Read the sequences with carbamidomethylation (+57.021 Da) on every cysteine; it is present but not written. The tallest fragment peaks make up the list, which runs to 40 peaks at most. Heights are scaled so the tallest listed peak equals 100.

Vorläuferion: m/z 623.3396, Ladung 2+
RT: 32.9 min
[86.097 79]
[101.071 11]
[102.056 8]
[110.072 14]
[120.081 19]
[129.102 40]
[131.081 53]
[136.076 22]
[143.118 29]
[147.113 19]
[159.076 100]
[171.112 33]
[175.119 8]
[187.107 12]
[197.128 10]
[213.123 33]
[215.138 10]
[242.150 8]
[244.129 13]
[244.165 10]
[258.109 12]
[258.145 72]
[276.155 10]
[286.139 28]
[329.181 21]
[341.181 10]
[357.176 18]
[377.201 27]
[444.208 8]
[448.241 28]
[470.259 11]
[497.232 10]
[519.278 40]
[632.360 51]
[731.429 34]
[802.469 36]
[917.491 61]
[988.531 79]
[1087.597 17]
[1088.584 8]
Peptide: SAVADAVIAATEK
Confidence in the match: 0.99
Chemical formula: C53H92N14O20
Theoretical neutral mass: 1244.6612 Da
Matched intensity: 84%
Bond coverage: 11 of 12
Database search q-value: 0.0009
Protein: Pyrroline-5-carboxylate reductase (proC, E6MF11)
Taxon: Pseudoramibacter alactolyticus
Order not shown by the fragments: S1-A2
Ions assigned: b2 at 159.076; y10 at 988.531; immonium L/I at 86.097; b3 at 258.145; y9 at 917.491; a2 at 131.081; y6 at 632.360; y5 at 519.278; y1-18 at 129.102; y8 at 802.469; y7 at 731.429; int(AV) at 171.112; int(AV-28) at 143.118; int(VAD) at 286.139; y4 at 448.241; y3 at 377.201; b4 at 329.181; y1 at 147.113; int(AVAD) at 357.176; y11 at 1087.597; int(AAT) at 244.129; int(ADA) at 258.109; y2 at 276.155; b6-18 at 497.232; int(AVA) at 242.150; b5 at 444.208; immonium E at 102.056

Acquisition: The study's record names Anaerostipes caccae and Pseudoramibacter alactolyticus. The sample: material: cells; time: mid-exponential phase. The proteins had been digested by trypsin. The spectra come from Q Exactive, and fragmentation was by HCD.